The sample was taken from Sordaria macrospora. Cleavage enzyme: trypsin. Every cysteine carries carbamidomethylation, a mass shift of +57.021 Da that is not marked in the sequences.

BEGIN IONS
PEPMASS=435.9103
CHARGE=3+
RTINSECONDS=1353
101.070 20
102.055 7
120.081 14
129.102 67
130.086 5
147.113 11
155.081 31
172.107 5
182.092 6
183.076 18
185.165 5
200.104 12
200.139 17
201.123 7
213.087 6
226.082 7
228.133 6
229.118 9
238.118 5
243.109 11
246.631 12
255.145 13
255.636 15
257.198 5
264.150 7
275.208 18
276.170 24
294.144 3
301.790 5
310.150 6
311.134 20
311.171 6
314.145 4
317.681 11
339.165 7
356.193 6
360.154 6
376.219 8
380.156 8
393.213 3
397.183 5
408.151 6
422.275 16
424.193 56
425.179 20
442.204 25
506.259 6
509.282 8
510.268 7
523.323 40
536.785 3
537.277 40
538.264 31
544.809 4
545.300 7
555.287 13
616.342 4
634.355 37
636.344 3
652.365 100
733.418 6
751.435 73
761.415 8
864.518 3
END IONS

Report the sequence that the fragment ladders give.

Precursor at m/z 435.9103 and 3+, hence neutral mass 1304.709 Da.

y ladder, starting at 19.018 for water plus a proton, read from the C-terminus:
y1 147.113: +128.095 = K
y2 275.208: +128.095 = K
y3 422.275: +147.067 = F
y4 523.323: +101.048 = T
y5 652.365: +129.042 = E
y6 751.435: +99.070 = V
y7 864.518: +113.083 = L/I
Last y ion to whole peptide (MH+): 441.20 = residues left unassigned

b ladder from the N-terminus, baseline proton = 1.007:
b2 200.104: +199.097 = tentatively A + Q, order unknown
b4 442.204: +242.100 = tentatively N + Q, order unknown
b5 555.287: +113.083 = L/I

Combined: <199.097><242.100>LVETFKK. These steps give only the mass of each gap. L = Leu or Ile.

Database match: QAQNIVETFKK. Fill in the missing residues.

199.097: QA, 199.096 by calculation
242.100: QN, 242.102 by calculation
Whole peptide: calculated 1304.709 Da, measured 1304.709.

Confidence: 99%
Annotation: 652.37 [y5], 751.44 [y6], 129.10 [y1-18], 424.19 [b4-18], 523.32 [y4], 537.28 [b5-18], 634.36 [y5-18], 538.26 [b5-17], 442.20 [b4], 276.17 [FK internal], 101.07 [a1], 311.13 [b3-17], 425.18 [b4-17], 183.08 [b2-17], 275.21 [y2], 200.14 [NI-28 internal], 422.28 [y3], 120.08 [immonium F], 555.29 [b5], 200.10 [b2], 317.68 [y5-18^2], 243.11 [QN internal], 147.11 [y1], 229.12 [VE internal], 376.22 [y6^2], 102.06 [immonium E], 545.30 [y9-17^2], 201.12 [VE-28 internal], 182.09 [b2-18], 310.15 [b3-18], 506.26 [ETFK internal], 356.19 [QNI internal], 733.42 [y6-18], 228.13 [NI internal], 172.11 [a2], 130.09 [y1-17], 257.20 [y2-18], 544.81 [y9-18^2], 314.15 [AQN internal], 636.34 [b6-18], 864.52 [y7]